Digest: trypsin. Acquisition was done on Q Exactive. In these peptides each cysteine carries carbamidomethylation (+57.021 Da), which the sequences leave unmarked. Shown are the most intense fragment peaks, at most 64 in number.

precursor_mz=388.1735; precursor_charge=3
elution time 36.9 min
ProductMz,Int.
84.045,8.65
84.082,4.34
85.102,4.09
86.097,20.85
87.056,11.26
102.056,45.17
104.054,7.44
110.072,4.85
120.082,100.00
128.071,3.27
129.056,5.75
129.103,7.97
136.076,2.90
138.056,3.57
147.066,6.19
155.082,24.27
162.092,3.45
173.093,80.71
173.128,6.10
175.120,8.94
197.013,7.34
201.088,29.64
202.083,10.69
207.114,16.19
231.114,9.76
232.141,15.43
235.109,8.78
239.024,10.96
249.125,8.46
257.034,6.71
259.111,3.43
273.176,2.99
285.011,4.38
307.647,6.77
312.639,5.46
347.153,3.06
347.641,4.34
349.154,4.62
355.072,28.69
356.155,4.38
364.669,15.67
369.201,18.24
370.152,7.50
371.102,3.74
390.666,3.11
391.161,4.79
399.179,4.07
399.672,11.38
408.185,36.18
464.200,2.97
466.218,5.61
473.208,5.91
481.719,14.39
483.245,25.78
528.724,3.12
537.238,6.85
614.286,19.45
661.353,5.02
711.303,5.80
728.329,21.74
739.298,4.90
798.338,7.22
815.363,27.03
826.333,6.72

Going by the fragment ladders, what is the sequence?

With a charge of 3+, the precursor at m/z 388.1735 amounts to 1161.499 Da as a neutral molecule.

y-ion series, C-terminus onward, starting at 19.018 (water plus a proton):
y1 175.120: +156.102 = R
y2 232.141: +57.021 = G
y3 369.201: +137.060 = H
y4 483.245: +114.044 = N
y5 614.286: +131.041 = M
y6 728.329: +114.043 = N
y7 815.363: +87.034 = S
The gap from the last y ion to the whole peptide (MH+) is 347.14, which corresponds to a gap that this step does not resolve

Putting the steps together: {347.14}SNMNHGR. This is not a full sequence.

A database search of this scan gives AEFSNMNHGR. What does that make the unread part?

Gap 347.14 -> AEF (347.148)
Peptide mass: 1161.499 Da (calculated).

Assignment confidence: 0.99
Matched peaks:
mz,ion
120.08,imm. F
173.09,a2
102.06,imm. E
408.19,y7^2
201.09,b2
815.36,y7
483.25,y4
728.33,y6
614.29,y5
369.20,y3
207.11,FS-28 internal
364.67,y6^2
232.14,y2
481.72,y8^2
399.67,y7-17^2
87.06,imm. N
202.08,SN internal
175.12,y1
235.11,FS internal
84.05,imm. E-18
104.05,imm. M
798.34,y7-17
537.24,y9-18^2
307.65,y5^2
473.21,y8-17^2
711.30,y6-17
466.22,y4-17
110.07,imm. H
349.15,FSN internal
356.16,y6-17^2
399.18,y7-18^2